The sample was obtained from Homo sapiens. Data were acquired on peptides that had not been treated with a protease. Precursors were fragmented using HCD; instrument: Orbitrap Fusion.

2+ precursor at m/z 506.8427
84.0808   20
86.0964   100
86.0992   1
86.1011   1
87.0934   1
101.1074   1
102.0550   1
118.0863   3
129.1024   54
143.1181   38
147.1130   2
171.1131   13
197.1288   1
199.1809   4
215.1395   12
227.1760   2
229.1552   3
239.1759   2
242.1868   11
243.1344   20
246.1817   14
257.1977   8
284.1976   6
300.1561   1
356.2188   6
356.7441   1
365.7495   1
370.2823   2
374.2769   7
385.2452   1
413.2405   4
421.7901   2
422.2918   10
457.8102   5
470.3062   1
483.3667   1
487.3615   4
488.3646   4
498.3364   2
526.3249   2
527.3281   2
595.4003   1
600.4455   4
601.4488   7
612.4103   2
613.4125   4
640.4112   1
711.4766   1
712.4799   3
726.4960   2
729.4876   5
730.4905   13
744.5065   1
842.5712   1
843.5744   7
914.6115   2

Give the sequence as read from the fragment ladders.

The neutral mass calculated from the precursor m/z 506.8427 and charge 2+ is 1011.671 Da.

y ions in order from the C-terminus, measured from water plus a proton (19.018):
y1 118.0863: +99.0685 = V
y2 246.1817: +128.0954 = K
y3 374.2769: +128.0952 = K
y4 487.3615: +113.0846 = L/I
y5 600.4455: +113.0840 = L/I
y6 729.4876: +129.0421 = E
y7 842.5712: +113.0836 = L/I
MH+ exceeds the last y ion by 170.11, corresponding to possibly A + V, or G + L/I

b series from the N-terminal end, starting value H+ (1.007):
b2 171.1131: +170.1058 = possibly A + V, or G + L/I
b3 284.1976: +113.0845 = L/I
b4 413.2405: +129.0429 = E
b5 526.3249: +113.0844 = L/I

Putting the steps together: {170.1058}LELLKKV. This is not a full sequence. L = Leu or Ile.

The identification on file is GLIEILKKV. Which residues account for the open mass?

170.1058 Da is GL, whose residues add up to 170.106.
Its calculated mass is 1011.669 Da, and the precursor gives 1011.671.

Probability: 99%
What each peak is:
ion	m/z
imm. K-NH3	84.0808
imm. L/I	86.0964
imm. K	101.1074
imm. E	102.0550
y1	118.0863
a2	143.1181
b2	171.1131
internal-LI-CO	199.1809
internal-IE-CO	215.1395
internal-LI	227.1760
y2-NH3	229.1552
internal-LK	242.1868
internal-IE	243.1344
y2	246.1817
internal-KK	257.1977
b3	284.1976
internal-LIE	356.2188
internal-LKK	370.2823
y3	374.2769
a4	385.2452
b4	413.2405
y7++	421.7901
internal-ILKK	483.3667
y4	487.3615
b5	526.3249
y5	600.4455
y6-H2O	711.4766
y6	729.4876
y7	842.5712